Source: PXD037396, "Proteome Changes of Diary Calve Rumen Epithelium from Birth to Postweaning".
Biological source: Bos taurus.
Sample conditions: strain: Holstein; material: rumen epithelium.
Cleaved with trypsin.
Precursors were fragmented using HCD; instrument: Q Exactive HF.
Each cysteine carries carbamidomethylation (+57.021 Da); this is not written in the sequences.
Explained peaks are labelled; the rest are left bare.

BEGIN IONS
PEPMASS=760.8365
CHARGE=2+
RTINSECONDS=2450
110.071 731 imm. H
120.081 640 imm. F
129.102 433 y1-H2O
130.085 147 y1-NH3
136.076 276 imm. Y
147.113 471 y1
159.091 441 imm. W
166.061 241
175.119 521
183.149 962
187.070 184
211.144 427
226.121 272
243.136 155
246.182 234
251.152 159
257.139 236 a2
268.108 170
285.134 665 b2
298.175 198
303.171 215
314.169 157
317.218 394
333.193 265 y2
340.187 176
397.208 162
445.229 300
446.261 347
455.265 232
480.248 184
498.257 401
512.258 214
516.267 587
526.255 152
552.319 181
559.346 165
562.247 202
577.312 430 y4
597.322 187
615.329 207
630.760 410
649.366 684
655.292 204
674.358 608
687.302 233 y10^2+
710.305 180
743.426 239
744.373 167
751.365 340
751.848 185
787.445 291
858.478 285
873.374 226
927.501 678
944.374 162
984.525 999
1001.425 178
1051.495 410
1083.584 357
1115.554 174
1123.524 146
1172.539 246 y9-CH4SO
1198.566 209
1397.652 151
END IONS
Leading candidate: FHM[Oxidation]YEGYPFWK
Assignment confidence: 0.99
Runners-up: n/a
Monoisotopic mass: 1519.6595 Da
Mass error: -0.7 ppm
Intensity explained: 25%
Bonds covered: 5 of 10
Precursor neutral mass: 1519.658 Da
Order not fixed by the main ion series: M3-Y7, P8-F9